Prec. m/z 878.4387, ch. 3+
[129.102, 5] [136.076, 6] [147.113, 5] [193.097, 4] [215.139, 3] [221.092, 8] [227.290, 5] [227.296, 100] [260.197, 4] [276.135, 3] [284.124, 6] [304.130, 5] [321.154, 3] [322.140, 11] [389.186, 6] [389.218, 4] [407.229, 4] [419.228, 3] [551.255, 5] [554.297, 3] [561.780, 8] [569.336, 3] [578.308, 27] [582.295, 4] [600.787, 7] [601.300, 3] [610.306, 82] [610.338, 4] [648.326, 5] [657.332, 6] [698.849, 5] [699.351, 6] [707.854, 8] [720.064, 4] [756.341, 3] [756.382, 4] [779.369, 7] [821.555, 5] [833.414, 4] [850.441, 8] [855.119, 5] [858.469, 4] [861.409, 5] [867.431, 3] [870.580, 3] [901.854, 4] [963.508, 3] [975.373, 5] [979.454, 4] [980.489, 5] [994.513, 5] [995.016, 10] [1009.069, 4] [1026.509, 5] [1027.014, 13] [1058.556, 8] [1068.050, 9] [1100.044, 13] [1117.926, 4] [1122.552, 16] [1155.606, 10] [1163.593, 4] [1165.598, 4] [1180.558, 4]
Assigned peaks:
- y1, 147.113
- y2, 260.197
- y7(2+), 419.228
- y10, 1122.552
- y10(2+), 561.780
- y11(2+), 610.306
- y18(2+), 1026.509
- y19(2+), 1100.044
- b2, 221.092
- b3, 322.140
- b5, 582.295
- b9(2+), 551.255
- b10(2+), 600.787
- b11(2+), 657.332
- b12(2+), 707.854
- b13(2+), 756.382
- y1-H2O, 129.102
- y11-H2O(2+), 601.300
- y18-CH4SO(2+), 994.513
- y19-CH4SO(2+), 1068.050
- b3-H2O, 304.130
- b11-H2O(2+), 648.326
- b12-H2O(2+), 698.849
- a2, 193.097
- a5, 554.297
- int TL, 215.139
- int MGTV, 389.186
- Imm-Y, 136.076
- b12-H2O(2+) M+1, 699.351
- y18-CH4SO(2+) M+1, 995.016
- y18(2+) M+1, 1027.014
Assignment: YGTLFTM(ox)DRVLTPPMGTVM(diox)DVLK
P(correct): 55%
Alternatives: YGTLFTM(ox)DRVLTPPM(diox)GTVMDVLK (30%)
The fragments leave the site open.
Organism: Homo sapiens

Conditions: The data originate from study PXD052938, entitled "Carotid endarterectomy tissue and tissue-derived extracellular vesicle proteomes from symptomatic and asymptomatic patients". The biological source of the sample is Homo sapiens. The sample was digested using trypsin. Precursors were fragmented using HCD; instrument: Orbitrap Exploris 480.